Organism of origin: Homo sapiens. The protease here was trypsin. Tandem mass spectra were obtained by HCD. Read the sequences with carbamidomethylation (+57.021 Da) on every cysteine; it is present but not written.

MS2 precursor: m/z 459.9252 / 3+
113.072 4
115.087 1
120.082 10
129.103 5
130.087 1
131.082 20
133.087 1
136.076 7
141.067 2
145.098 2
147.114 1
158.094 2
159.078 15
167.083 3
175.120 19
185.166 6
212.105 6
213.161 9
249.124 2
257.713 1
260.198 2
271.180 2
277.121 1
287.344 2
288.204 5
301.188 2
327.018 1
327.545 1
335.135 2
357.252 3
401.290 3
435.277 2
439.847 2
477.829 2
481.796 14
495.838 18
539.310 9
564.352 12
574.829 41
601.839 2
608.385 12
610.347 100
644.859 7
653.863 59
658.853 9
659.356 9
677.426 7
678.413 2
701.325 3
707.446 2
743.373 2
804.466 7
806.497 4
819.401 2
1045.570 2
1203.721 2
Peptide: ASAADREIYLLR
ID confidence: confident
Formula: C60H100N18O19
Calculated monoisotopic mass: 1376.7412 Da
Precursor mass error: +9.1 ppm
Backbone bonds with an ion: 10 of 11
Protein match: Leucine-rich repeat and coiled-coil domain-containing protein 1 (LRRCC1, Q9C099)
Position in protein: 553-564
Organism: Homo sapiens
Measured neutral mass: 1376.754 Da
Residues the ladder does not order: R6-E7
Matched peaks:
a2 131.082
Imm-Y 136.076
b2-H2O 141.067
y1-NH3 158.094
b2 159.078
y1 175.120
b3-H2O 212.105
y2-NH3 271.180
y2 288.204
y3 401.290
y7(2+) 481.796
y8(2+) 539.310
y4 564.352
y9(2+) 574.829
y10-NH3(2+) 601.839
y10(2+) 610.347
y11-H2O(2+) 644.859
y11(2+) 653.863
b7 701.325